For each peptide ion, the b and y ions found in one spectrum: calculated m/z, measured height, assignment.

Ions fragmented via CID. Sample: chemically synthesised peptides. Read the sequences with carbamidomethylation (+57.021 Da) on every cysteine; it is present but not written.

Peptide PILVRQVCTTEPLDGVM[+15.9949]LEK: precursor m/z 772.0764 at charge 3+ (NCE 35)
324.228 3 b3
354.232 1 b6 2+
389.239 3 y3
403.766 2 b7 2+
423.297 2 b4
483.781 3 b8 2+
509.268 36 y9 2+
534.305 7 b9 2+
536.275 5 y4
573.789 3 y10 2+
579.398 2 b5
584.829 8 b10 2+
624.313 2 y11 2+
635.343 12 y5
649.350 76 b11 2+
674.837 2 y12 2+
692.365 13 y6
697.877 4 b12 2+
707.456 2 b6
754.852 16 y13 2+
806.525 10 b7
807.392 20 y7
811.932 11 b14 2+
840.443 1 b15 2+
868.416 2 y15 2+
889.977 2 b16 2+
920.476 7 y8
946.466 6 y16 2+
963.495 4 b17 2+
966.555 5 b8
996.000 6 y17 2+
1017.529 100 y9
1020.037 19 b18 2+
1052.542 26 y18 2+
1067.603 5 b9
1084.558 6 b19 2+
1109.084 2 y19 2+
1146.571 9 y10
1168.651 5 b10
1247.619 3 y11
1297.693 24 b11
1348.667 1 y12

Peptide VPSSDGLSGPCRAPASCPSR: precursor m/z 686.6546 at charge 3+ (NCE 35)
387.682 9 y7 2+
486.219 6 b5
501.251 3 y9 2+
543.241 3 b6
606.266 52 y5
607.285 6 b12 2+
629.793 12 y11 2+
642.804 15 b13 2+
656.325 3 b7
658.303 33 y12 2+
677.304 21 y6
701.819 42 y13 2+
758.361 6 y14 2+
774.356 12 y7
786.872 42 y15 2+
844.386 24 y16 2+
845.393 6 y8
887.902 33 y17 2+
898.906 3 b18 2+
931.418 100 y18 2+
979.944 27 y19 2+

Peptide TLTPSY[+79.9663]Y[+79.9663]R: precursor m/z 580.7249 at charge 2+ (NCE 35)
175.119 2 y1
215.139 14 b2
316.187 25 b3
374.609 2 y4 2+
418.149 5 y2
423.135 37 y5 2+
473.659 97 y6 2+
500.271 3 b5
530.201 1 y7 2+
661.178 2 y3
743.301 2 b6
748.210 3 y4
845.263 100 y5
946.311 35 y6
986.331 2 b7

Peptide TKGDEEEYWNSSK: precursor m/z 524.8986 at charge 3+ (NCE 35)
230.150 10 b2
234.145 3 y2
311.153 17 y5 2+
321.177 11 y3
330.645 13 b6 2+
392.685 65 y6 2+
395.167 48 b7 2+
402.198 5 b4
435.220 38 y4
457.206 4 y7 2+
476.698 64 b8 2+
531.241 5 b5
569.738 20 b9 2+
586.249 2 y9 2+
621.299 100 y5
626.759 13 b10 2+
643.762 2 y10 2+
660.284 20 b6
670.276 10 b11 2+
672.273 8 y11 2+
713.792 8 b12 2+
784.362 53 y6
789.326 49 b7
913.405 6 y7
952.389 11 b8

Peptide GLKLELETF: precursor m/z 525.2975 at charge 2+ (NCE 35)
166.086 28 y1
267.134 80 y2
299.208 8 b3
392.234 2 b7 2+
396.177 32 y3
412.292 15 b4
440.245 1 y7 2+
442.758 31 b8 2+
496.787 4 y8 2+
509.261 58 y4
541.334 71 b5
638.303 12 y5
654.419 62 b6
751.387 35 y6
783.461 100 b7
879.482 26 y7
884.509 86 b8

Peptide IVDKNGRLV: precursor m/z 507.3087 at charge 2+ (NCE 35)
213.160 16 b2
228.644 2 b4 2+
231.170 3 y2
285.666 2 b5 2+
314.177 2 b6 2+
328.187 13 b3
343.719 33 y6 2+
387.271 4 y3
392.227 34 b7 2+
401.233 100 y7 2+
444.293 29 y4
448.769 33 b8 2+
450.767 63 y8 2+
456.282 11 b4
558.336 82 y5
570.325 11 b5
627.346 2 b6
686.431 29 y6
783.447 9 b7
801.458 84 y7
896.531 5 b8
900.526 3 y8

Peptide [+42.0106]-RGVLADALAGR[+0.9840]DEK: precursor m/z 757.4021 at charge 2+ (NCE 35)
256.140 2 b2
276.155 29 y2
355.209 4 b3
391.182 100 y3
419.743 2 b8 2+
455.261 2 b9 2+
468.293 6 b4
483.772 1 b10 2+
488.241 2 y9 2+
523.759 2 y10 2+
539.330 9 b5
548.267 3 y4
562.315 5 b11 2+
580.301 2 y11 2+
605.289 11 y5
619.828 5 b12 2+
654.357 85 b6
658.346 5 y13 2+
676.326 16 y6
684.349 6 b13 2+
725.394 49 b7
789.410 5 y7
838.478 23 b8
860.447 38 y8
909.515 29 b9
966.537 10 b10
975.474 6 y9
1046.511 6 y10
1123.622 8 b11
1159.595 2 y11
1238.649 47 b12
1315.685 3 y13
1367.691 11 b13

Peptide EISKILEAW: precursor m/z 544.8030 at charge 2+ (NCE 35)
205.097 99 y1
229.634 2 b4 2+
243.134 10 b2
276.134 100 y2
286.176 2 b5 2+
330.166 1 b3
405.177 78 y3
423.740 9 y7 2+
442.758 9 b8 2+
458.261 5 b4
480.282 4 y8 2+
518.261 41 y4
571.345 7 b5
631.345 26 y5
684.429 19 b6
759.440 10 y6
813.472 16 b7
846.472 37 y7
884.509 36 b8

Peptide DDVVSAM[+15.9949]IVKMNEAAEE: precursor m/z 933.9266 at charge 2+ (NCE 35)
277.103 1 y2
330.130 8 b3
348.140 6 y3
419.177 8 y4
429.198 7 b4
461.203 3 y8 2+
510.737 3 y9 2+
516.230 6 b5
548.220 10 y5
567.279 4 y10 2+
587.267 6 b6
603.299 4 b11 2+
640.797 8 y11 2+
660.320 4 b12 2+
662.263 13 y6
676.315 6 y12 2+
719.831 14 y13 2+
724.842 24 b13 2+
734.303 10 b7
760.360 41 b14 2+
769.365 21 y14 2+
793.303 21 y7
795.879 41 b15 2+
818.900 20 y15 2+
847.387 23 b8
860.400 100 b16 2+
876.413 92 y16 2+
921.398 41 y8
946.455 27 b9
1020.467 23 y9
1074.550 17 b10
1133.551 15 y10
1205.590 25 b11
1280.586 8 y11
1319.633 15 b12
1351.623 4 y12
1438.655 8 y13
1448.676 28 b13
1519.713 27 b14
1590.750 38 b15

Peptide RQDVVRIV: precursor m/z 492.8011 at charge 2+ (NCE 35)
231.170 5 y2
285.167 6 b2
299.669 1 b5 2+
377.720 100 b6 2+
387.271 40 y3
400.194 79 b3
434.262 47 b7 2+
486.340 10 y4
499.262 18 b4
585.408 79 y5
598.331 20 b5
700.435 16 y6
828.494 17 y7

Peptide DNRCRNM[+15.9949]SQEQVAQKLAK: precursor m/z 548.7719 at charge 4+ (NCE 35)
218.150 3 y2
329.716 8 y6 2+
331.234 6 y3
379.250 7 y7 2+
386.178 1 b3
393.498 4 b9 3+
408.680 3 b6 2+
410.566 3 y11 3+
436.512 19 b10 3+
443.279 11 y8 2+
459.329 10 y4
479.198 10 b11 3+
482.198 12 b7 2+
497.593 7 y13 3+
507.801 6 y9 2+
512.221 21 b12 3+
525.714 11 b8 2+
535.900 11 b13 3+
571.830 4 y10 2+
578.586 3 b14 3+
587.388 21 y5
589.743 46 b9 2+
602.970 4 y15 3+
615.346 7 y11 2+
621.285 3 b15 3+
654.264 75 b10 2+
655.004 17 y16 3+
658.425 69 y6
658.979 36 b16 3+
682.658 22 b17 3+
688.864 18 y12 2+
693.018 6 y17 3+
702.310 4 b5
718.294 100 b11 2+
745.885 3 y13 2+
757.493 29 y7
767.828 38 b12 2+
803.346 11 b13 2+
867.376 17 b14 2+
885.552 3 y8
931.423 4 b15 2+

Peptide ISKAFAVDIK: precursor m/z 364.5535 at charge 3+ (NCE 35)
147.113 2 y1
201.123 6 b2
237.650 4 y4 2+
260.197 67 y2
273.168 2 y5 2+
274.166 2 b5 2+
309.684 4 b6 2+
346.703 2 y6 2+
359.218 3 b7 2+
375.224 4 y3
416.732 74 b8 2+
446.269 10 y8 2+
473.274 1 b9 2+
474.292 7 y4
489.785 100 y9 2+
545.329 3 y5
547.324 2 b5
618.361 5 b6
763.435 2 y7

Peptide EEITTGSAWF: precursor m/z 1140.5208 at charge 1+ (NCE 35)
372.177 2 b3
510.235 1 y4
567.256 3 y5
574.272 2 b5
631.293 6 b6
668.304 16 y6
718.325 8 b7
769.352 18 y7
789.362 42 b8
882.436 9 y8
975.442 100 b9

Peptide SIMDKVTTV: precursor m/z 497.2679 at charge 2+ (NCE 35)
201.123 25 b2
219.134 8 y2
274.176 1 y5 2+
320.182 2 y3
332.164 3 b3
388.205 1 b7 2+
397.210 27 y7 2+
419.250 2 y4
438.728 18 b8 2+
447.191 7 b4
453.752 2 y8 2+
547.345 2 y5
575.286 3 b5
662.372 14 y6
674.354 5 b6
775.402 12 b7
793.412 100 y7
876.450 11 b8